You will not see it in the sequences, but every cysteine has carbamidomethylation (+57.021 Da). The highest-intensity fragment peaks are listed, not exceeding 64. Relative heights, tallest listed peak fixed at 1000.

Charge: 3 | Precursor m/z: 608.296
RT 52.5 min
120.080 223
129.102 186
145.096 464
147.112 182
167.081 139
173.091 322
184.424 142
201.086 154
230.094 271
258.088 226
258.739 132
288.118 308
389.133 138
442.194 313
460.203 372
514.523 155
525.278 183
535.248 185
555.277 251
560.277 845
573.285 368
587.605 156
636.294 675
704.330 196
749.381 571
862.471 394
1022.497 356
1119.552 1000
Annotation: y1-H2O = 129.102, a2 = 145.096, y1 = 147.112, b2 = 173.091, internal AE = 201.086, internal PC-CO = 230.094, internal PC = 258.088, internal SAE = 288.118, internal MPC = 389.133, b5-H2O = 442.194, b5 = 460.203, y4 = 535.248, b6-H2O = 555.277, y9(2+) = 560.277, b6 = 573.285, y5 = 636.294, b7 = 704.330, y6 = 749.381, y7 = 862.471, y8 = 1022.497, y9 = 1119.552
Call: TASAEIMPCLLTCVEK [firm]
Formula: C76H131N19O26S3
Explained intensity: 87%
Bond coverage: 10 of 15
From protein: Importin N-terminal domain-containing protein (imb-3, Q9N5V3)
Measured neutral mass: 1821.866 Da
Residues whose order the peaks leave open: T1-A2, S3-E5, C13-E15

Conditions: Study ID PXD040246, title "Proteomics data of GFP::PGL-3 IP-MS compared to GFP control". Organism of origin: Caenorhabditis elegans. Embryo extracts incubated with GFP-Trap beads, washed, boiled in SDS buffer, SDS-PAGE and in-gel digestion; nanoLC (C18, 73-min gradient) on Orbitrap Exploris 480 with FAIMS Pro (CV -45/-65), DDA, label-free quantification. Sample details: material: embryos; treatment: heat stress (26 °C); extract: GFP-Trap immunoprecipitation. Cleavage enzyme: trypsin. Instrument and fragmentation method: Orbitrap Exploris 480, HCD.